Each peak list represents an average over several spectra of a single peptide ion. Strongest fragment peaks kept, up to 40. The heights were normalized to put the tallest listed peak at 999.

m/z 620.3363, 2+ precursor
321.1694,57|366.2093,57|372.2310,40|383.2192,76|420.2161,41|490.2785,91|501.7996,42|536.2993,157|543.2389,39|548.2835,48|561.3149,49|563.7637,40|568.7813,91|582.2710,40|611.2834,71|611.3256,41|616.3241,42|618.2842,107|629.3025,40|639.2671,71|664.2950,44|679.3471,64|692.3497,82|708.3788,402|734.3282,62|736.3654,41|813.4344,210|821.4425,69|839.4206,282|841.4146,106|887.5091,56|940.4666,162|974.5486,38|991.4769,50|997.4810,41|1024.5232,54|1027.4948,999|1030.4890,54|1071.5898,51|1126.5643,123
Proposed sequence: LVSTMFATLEK, probability 0.99
PTMs: none | Formula: C56H94N12O17S | Calculated mass: 1238.6581 Da | Intensity explained: 55% | Backbone bonds with an ion: 7 of 10
Marked peaks:
ion	m/z
y(4)	490.2785
y(5)	561.3149
y(6)	708.3788
y(7)	839.4206
y(7)^2	420.2161
y(8)	940.4666
y(9)	1027.4948
y(10)	1126.5643
b(6)	679.3471
b(4)-H2O	383.2192
prec-H2O^2	611.3256

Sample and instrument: Source species: Zea mays. Fragmentation was done with CID.